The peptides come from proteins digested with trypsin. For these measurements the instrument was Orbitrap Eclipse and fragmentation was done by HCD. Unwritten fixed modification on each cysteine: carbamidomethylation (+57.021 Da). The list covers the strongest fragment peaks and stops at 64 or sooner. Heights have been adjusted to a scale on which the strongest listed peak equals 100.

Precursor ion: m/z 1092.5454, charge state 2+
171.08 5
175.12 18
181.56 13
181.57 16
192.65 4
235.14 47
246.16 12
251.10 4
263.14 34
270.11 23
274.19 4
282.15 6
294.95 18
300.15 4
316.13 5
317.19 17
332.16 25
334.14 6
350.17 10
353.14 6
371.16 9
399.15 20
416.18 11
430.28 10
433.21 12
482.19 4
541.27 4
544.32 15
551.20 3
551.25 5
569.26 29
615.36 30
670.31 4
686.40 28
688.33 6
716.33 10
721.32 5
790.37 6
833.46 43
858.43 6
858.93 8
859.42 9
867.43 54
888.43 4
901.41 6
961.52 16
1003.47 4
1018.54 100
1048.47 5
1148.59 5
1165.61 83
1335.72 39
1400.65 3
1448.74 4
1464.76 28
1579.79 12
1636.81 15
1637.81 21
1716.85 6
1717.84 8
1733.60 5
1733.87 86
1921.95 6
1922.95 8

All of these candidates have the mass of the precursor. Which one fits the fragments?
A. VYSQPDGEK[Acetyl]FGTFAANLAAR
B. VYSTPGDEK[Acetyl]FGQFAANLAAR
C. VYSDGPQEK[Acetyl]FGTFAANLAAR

VYSTPGDEK[Acetyl]FGQFAANLAAR, option B. Count of matched b and y ions: 11 for A, 20 for B and 11 for C.

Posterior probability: 99%
Peak labels: 175.12 -> y_1, 235.14 -> a_2, 246.16 -> y_2, 251.10 -> int. YS, 263.14 -> b_2, 270.11 -> int. PGD, 282.15 -> int. EK[Acetyl]-H2O, 300.15 -> int. EK[Acetyl], 317.19 -> y_3, 332.16 -> b_3-H2O, 350.17 -> b_3, 371.16 -> int. TPGD, 399.15 -> int. PGDE, 430.28 -> y_4, 433.21 -> b_4-H2O, 544.32 -> y_5, 569.26 -> int. PGDEK[Acetyl], 615.36 -> y_6, 686.40 -> y_7, 716.33 -> int. PGDEK[Acetyl]F, 833.46 -> y_8, 858.43 -> y_16-H2O^2, 858.93 -> y_16-NH3^2, 867.43 -> y_16^2, 961.52 -> y_9, 1018.54 -> y_10, 1148.59 -> y_11-NH3, 1165.61 -> y_11, 1335.72 -> y_12, 1464.76 -> y_13, 1579.79 -> y_14, 1636.81 -> y_15, 1637.81 -> y_15 13C, 1716.85 -> y_16-NH3, 1717.84 -> y_16-NH3 13C, 1733.87 -> y_16, 1921.95 -> y_18, 1922.95 -> y_18 13C